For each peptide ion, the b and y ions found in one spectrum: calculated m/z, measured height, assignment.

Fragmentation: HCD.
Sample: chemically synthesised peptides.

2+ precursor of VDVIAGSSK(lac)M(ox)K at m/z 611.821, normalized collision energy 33
147.113	14	y1+
215.103	56	b2+
294.148	16	y2+
314.171	83	b3+
427.255	6	b4+
455.239	2	y8++
494.264	6	y3+
498.292	2	b5+
555.314	1	b6+
581.296	11	y4+
668.328	9	y5+
725.350	69	y6+
796.387	100	y7+
909.471	40	y8+
1008.539	7	y9+
1123.566	4	y10+

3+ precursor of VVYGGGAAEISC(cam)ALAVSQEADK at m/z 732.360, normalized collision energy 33
147.113	10	y1+
199.144	37	b2+
262.140	17	y2+
333.177	19	y3+
362.207	5	b3+
419.229	3	b4+
462.219	19	y4+
476.250	2	b5+
533.272	2	b6+
590.278	16	y5+
604.309	9	b7+
675.346	15	b8+
677.310	99	y6+
776.378	86	y7+
804.389	52	b9+
847.416	100	y8+
917.473	20	b10+
960.500	43	y9+
1004.505	2	b11+
1031.537	27	y10+
1164.535	4	b12+
1191.567	12	y11+
1235.573	17	b13+
1278.599	26	y12+
1348.657	2	b14+
1391.683	7	y13+
1520.726	3	y14+
1591.763	2	y15+

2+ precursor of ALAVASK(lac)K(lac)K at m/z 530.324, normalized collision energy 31
147.113	45	y1+
185.128	100	b2+
256.166	87	b3+
317.692	1	y4++
347.229	26	y2+
353.211	4	y5++
355.234	10	b4+
402.745	6	y6++
438.263	4	y7++
494.806	1	y8++
547.345	12	y3+
634.377	33	y4+
705.414	88	y5+
713.419	1	b7+
804.483	40	y6+
875.520	76	y7+
988.604	1	y8+

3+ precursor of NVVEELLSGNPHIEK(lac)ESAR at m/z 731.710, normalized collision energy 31
175.119	80	y1+
214.119	100	b2+
246.156	4	y2+
313.187	19	b3+
333.188	7	y3+
442.230	10	b4+
462.231	11	y4+
521.270	14	y8++
569.796	66	y9++
655.328	18	y11++
662.347	15	y5+
698.844	45	y12++
755.386	37	y13++
791.389	27	y6+
811.928	40	y14++
876.450	29	y15++
884.472	14	b8+
904.473	12	y7+
940.971	30	y16++
990.505	29	y17++
1041.532	30	y8+
1138.585	36	y9+
1252.628	7	y10+
1309.650	9	y11+
1396.682	12	y12+
1509.766	2	y13+
1622.850	2	y14+

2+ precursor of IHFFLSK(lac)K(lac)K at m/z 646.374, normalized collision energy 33
147.113	12	y1+
251.150	87	b2+
347.229	27	y2+
398.219	32	b3+
521.303	1	y7++
545.287	6	b4+
547.345	13	y3+
589.832	49	y8++
634.377	27	y4+
658.371	3	b5+
745.403	1	b6+
747.461	20	y5+
894.529	50	y6+
945.519	2	b7+
1041.598	100	y7+
1178.657	3	y8+

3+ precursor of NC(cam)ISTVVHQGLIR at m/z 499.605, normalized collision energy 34
175.119	24	y1+
275.081	40	b2+
288.203	5	y2+
293.687	1	y5++
362.217	52	y6++
388.165	6	b3+
401.287	3	y3+
411.751	30	y7++
458.309	39	y4+
461.285	21	y8++
511.809	19	y9++
555.325	65	y10++
586.367	64	y5+
611.867	12	y11++
691.882	2	y12++
723.426	100	y6+
822.494	66	y7+
921.563	18	y8+
1022.611	9	y9+
1109.643	14	y10+

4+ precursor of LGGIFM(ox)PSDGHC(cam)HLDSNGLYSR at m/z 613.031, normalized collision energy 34
171.113	57	b2+
175.119	44	y1+
228.134	100	b3+
262.151	23	y2+
341.218	15	b4+
425.214	61	y3+
488.287	11	b5+
538.298	11	y4+
564.761	6	b11++
581.286	11	y10++
595.320	53	y5+
618.935	8	b17+++
709.363	18	y6+
758.341	16	y13++
760.337	4	y20+++
769.848	4	b14++
779.344	3	y21+++
796.395	82	y7+
870.877	3	b16++
911.422	79	y8+
927.898	65	b17++
1024.506	49	y9+
1161.565	48	y10+

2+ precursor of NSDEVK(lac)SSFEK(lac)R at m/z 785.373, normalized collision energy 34
175.119	23	y1+
202.082	31	b2+
317.109	15	b3+
373.172	3	b6++
375.235	24	y2+
446.152	28	b4+
504.278	7	y3+
545.220	5	b5+
651.346	8	y4+
738.378	24	y5+
745.336	3	b6+
825.410	81	y6+
1025.526	100	y7+
1124.595	33	y8+
1253.637	14	y9+
1368.664	12	y10+

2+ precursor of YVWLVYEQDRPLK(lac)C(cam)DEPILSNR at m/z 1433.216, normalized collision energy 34
175.119	40	y1+
263.139	21	b2+
289.162	10	y2+
376.194	14	y3+
449.218	42	b3+
489.278	11	y4+
562.302	27	b4+
661.371	16	b5+
699.415	62	y6+
828.457	100	y7+

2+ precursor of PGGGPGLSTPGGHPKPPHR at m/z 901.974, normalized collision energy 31
155.081	11	b2+
175.119	22	y1+
212.103	18	b3+
269.124	22	b4+
366.177	2	b5+
409.231	18	y3+
423.199	15	b6+
506.283	100	y4+
536.283	24	b7+
540.297	5	y10++
634.336	9	y12++
634.378	4	y5+
690.878	2	y13++
719.389	1	y14++
724.362	15	b9+
731.431	62	y6+
767.916	26	y15++
824.937	7	y17++
853.448	14	y18++
868.490	10	y7+
925.511	3	y8+
982.533	2	y9+
1072.517	13	b13+
1079.586	40	y10+
1180.633	13	y11+
1267.665	14	y12+
1297.665	31	b15+
1380.750	6	y13+
1628.829	6	b18+
1648.867	1	y17+

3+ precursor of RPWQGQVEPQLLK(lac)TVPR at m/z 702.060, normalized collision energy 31
175.119	41	y1+
186.124	8	y3++
254.161	26	b2+
272.172	63	y2+
313.164	3	b5++
336.706	4	y5++
371.240	23	y3+
377.193	19	b6++
393.248	14	y6++
426.727	3	b7++
440.240	6	b3+
472.288	37	y4+
491.249	8	b8++
513.819	3	y8++
539.775	4	b9++
562.345	65	y9++
568.299	13	b4+
603.804	27	b10++
660.346	10	b11++
672.404	79	y5+
716.888	1	b12++
753.379	48	b6+
785.488	64	y6+
816.946	2	b13++
852.448	31	b7+
898.572	50	y7+
981.490	100	b8+
1026.631	17	y8+
1078.543	6	b9+
1123.683	64	y9+
1206.601	14	b10+
1252.726	7	y10+
1319.686	2	b11+
1432.770	6	b12+

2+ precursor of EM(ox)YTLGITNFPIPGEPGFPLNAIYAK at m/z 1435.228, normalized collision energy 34
147.113	12	y1+
218.150	13	y2+
277.085	20	b2+
381.213	36	y3+
494.297	15	y4+
541.196	15	b4+
679.377	13	y6+
711.302	16	b6+
889.514	84	y8+
1036.583	11	y9+
1190.657	100	y11+
1473.774	65	y14+
1683.911	24	y16+

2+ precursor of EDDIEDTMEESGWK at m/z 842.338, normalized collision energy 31
147.113	44	y1+
245.077	14	b2+
333.192	73	y2+
360.104	100	b3+
390.214	36	y3+
473.188	9	b4+
477.246	40	y4+
484.213	2	y8++
606.288	23	y5+
735.331	43	y6+
866.371	16	y7+
967.419	44	y8+
1082.446	54	y9+
1211.489	92	y10+
1324.573	2	y11+
1439.599	11	y12+